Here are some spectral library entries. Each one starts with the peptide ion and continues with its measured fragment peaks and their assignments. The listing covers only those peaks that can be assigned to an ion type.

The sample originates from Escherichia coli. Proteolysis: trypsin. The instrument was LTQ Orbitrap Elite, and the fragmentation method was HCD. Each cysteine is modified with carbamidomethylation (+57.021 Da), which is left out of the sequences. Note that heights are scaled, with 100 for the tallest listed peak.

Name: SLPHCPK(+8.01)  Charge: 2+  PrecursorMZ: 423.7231
137.116 / 7 (y1-18)
155.127 / 5 (y1)
173.128 / 100 (a2)
201.122 / 14 (b2)
235.118 / 21 (internal PH)
252.178 / 5 (y2)
275.136 / 7 (y4(2+))
298.095 / 9 (internal HC)
323.664 / 92 (y5(2+))
395.147 / 26 (internal PHC)
396.146 / 4 (internal PHC iso1)
412.210 / 23 (y3)
549.267 / 17 (y4)
Confidence: 99%

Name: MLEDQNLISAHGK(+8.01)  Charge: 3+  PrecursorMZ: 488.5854
101.071 / 7 (Q immonium)
104.053 / 43 (M immonium)
110.071 / 16 (H immonium)
195.088 / 7 (internal HG)
212.149 / 16 (y2)
215.139 / 13 (internal LE-28)
217.137 / 98 (a2)
243.134 / 9 (internal LE)
244.093 / 15 (internal DQ)
245.132 / 21 (b2)
296.136 / 18 (internal SAH)
349.208 / 42 (y3)
373.134 / 8 (internal EDQ)
374.175 / 9 (b3)
409.218 / 9 (internal ISAH)
420.245 / 14 (y4)
479.755 / 7 (y9-17(2+))
507.263 / 100 (y5)
545.774 / 6 (y10(2+))
600.237 / 8 (b5-17)
610.290 / 8 (y11(2+))
617.236 / 8 (b5)
620.337 / 77 (y6)
714.242 / 6 (b6-17)
731.265 / 18 (b6)
733.407 / 17 (y7)
Confidence: 99%

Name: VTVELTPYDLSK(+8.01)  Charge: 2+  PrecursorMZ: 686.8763
173.129 / 86 (a2)
183.114 / 46 (b2-18)
201.124 / 100 (b2)
242.160 / 8 (y2)
282.183 / 63 (b3-18)
330.168 / 29 (internal TVE)
342.205 / 12 (internal VEL)
355.244 / 19 (y3)
365.695 / 9 (y6(2+))
376.153 / 24 (internal PYD)
401.241 / 10 (a4)
411.220 / 7 (b4-18)
429.235 / 23 (b4)
443.252 / 16 (internal TVEL)
470.273 / 18 (y4)
477.202 / 9 (internal TPYD)
489.236 / 13 (internal PYDL)
Confidence: 99%